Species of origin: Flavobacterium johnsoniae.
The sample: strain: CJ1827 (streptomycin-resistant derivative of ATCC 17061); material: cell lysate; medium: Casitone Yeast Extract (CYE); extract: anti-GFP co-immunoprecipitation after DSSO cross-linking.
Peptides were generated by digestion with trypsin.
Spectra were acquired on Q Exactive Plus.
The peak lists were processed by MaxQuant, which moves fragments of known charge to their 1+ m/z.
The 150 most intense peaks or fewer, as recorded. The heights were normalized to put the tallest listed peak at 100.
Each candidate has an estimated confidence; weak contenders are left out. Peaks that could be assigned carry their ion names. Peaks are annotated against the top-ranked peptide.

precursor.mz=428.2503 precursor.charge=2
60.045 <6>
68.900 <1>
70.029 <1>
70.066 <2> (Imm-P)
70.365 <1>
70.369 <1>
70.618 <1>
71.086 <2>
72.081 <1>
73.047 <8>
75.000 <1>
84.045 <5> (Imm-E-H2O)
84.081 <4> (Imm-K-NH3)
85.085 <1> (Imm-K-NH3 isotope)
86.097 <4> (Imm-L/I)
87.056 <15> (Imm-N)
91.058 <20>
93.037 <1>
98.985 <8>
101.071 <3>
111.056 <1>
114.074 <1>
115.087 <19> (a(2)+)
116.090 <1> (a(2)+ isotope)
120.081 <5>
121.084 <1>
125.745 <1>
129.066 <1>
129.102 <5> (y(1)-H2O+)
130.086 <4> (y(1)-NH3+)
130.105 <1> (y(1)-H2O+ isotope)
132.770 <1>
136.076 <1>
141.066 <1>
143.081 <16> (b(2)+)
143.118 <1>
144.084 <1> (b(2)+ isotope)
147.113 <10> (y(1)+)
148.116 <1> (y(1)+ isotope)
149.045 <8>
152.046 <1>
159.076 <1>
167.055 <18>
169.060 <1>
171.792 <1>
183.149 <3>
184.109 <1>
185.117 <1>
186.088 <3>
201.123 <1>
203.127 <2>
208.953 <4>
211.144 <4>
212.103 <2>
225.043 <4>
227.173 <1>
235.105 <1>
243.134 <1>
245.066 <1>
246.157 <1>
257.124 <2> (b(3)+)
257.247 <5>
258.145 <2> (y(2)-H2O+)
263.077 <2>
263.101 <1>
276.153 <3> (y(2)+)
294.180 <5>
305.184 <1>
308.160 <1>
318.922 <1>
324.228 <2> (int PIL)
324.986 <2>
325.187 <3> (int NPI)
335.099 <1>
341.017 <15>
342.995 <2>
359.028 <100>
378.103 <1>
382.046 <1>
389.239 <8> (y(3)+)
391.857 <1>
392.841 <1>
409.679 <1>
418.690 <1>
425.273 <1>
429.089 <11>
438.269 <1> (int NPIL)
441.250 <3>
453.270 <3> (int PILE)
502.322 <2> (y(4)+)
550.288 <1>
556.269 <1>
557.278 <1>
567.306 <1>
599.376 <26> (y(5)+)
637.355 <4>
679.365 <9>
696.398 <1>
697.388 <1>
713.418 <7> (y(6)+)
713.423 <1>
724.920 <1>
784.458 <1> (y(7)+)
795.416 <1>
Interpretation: AANPILEK
Confidence in the match: very high
Close rivals: nothing close
Modified residues: none
Error: -0.1 ppm
Intensity explained: 34%
Bond coverage: 7 of 7
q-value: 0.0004
Source protein: Amino acid/amide ABC transporter substrate-binding protein, HAAT family (SAMN05444388_105126, A0A1M5NUA1)
Order not shown by the fragments: none